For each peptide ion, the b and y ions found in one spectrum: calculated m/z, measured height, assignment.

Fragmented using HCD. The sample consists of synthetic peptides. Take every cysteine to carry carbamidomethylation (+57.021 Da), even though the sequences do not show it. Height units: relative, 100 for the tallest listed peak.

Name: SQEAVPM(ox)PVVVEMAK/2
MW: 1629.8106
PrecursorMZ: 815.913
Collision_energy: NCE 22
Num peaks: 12
216.098 7 b2
345.140 6 b3
416.178 23 b4
515.246 43 b5
558.793 12 y10 2+
577.301 1 y5
708.367 2 y13 2+
872.491 2 y8
1019.526 1 y9
1116.579 100 y10
1215.648 4 y11
1286.685 2 y12

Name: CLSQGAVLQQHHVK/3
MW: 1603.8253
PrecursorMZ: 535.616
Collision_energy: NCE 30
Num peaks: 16
147.113 42 y1
246.181 18 y2
274.122 44 b2
361.154 19 b3
383.240 25 y3
445.254 16 y7 2+
494.788 6 y8 2+
520.299 18 y4
558.817 44 y10 2+
648.358 22 y5
666.363 100 y12 2+
722.905 6 y13 2+
776.416 24 y6
889.500 30 y7
988.569 13 y8
1116.627 7 y10

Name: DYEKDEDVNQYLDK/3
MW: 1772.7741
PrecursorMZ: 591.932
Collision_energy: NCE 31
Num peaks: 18
147.113 41 y1
262.140 57 y2
279.098 18 b2
375.224 38 y3
390.698 2 y6 2+
408.140 4 b3
448.169 7 b7 2+
536.235 3 b4
538.287 53 y4
618.754 4 b10 2+
651.262 9 b5
666.346 16 y5
683.828 3 y11 2+
748.349 12 y12 2+
780.389 45 y6
895.332 100 b7
994.400 19 b8
1108.443 3 b9